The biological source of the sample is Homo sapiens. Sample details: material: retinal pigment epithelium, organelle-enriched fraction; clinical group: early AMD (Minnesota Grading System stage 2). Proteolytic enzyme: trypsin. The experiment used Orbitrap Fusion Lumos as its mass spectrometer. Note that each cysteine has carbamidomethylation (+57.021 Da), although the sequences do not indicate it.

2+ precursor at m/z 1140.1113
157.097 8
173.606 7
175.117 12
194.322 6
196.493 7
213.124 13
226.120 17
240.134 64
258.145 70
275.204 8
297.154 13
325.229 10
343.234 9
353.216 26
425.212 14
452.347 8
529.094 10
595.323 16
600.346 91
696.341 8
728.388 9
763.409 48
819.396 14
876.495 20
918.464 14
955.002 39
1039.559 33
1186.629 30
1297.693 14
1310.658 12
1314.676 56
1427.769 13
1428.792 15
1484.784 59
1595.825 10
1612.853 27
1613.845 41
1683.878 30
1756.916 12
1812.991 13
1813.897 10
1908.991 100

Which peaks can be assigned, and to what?
157.10 (b_2); 175.12 (y_1); 226.12 (int(PGA)); 240.13 (b_3-H2O); 258.15 (b_3); 297.15 (int(PGAA)); 353.22 (b_4-H2O); 425.21 (int(PGAAQ)); 600.35 (y_5); 763.41 (y_6); 876.50 (y_7); 955.00 (y_17²⁺); 1039.56 (y_8); 1186.63 (y_9); 1314.68 (y_10); 1427.77 (y_11); 1484.78 (y_12); 1595.83 (y_13-NH3); 1612.85 (y_13); 1613.85 (y_13+i); 1683.88 (y_14); 1908.99 (y_17)

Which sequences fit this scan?
GVTLPGAAQGIQFYLYPNLTR
Est. probability: 0.99

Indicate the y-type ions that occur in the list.
y1, y5, y6, y7, y8, y9, y10, y11, y12, y13, y14 and y17.

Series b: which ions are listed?
b2 and b3.

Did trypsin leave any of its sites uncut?
None.

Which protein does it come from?
Sodium- and chloride-dependent GABA transporter 2 (SLC6A13, Q9NSD5), residues 252 to 272.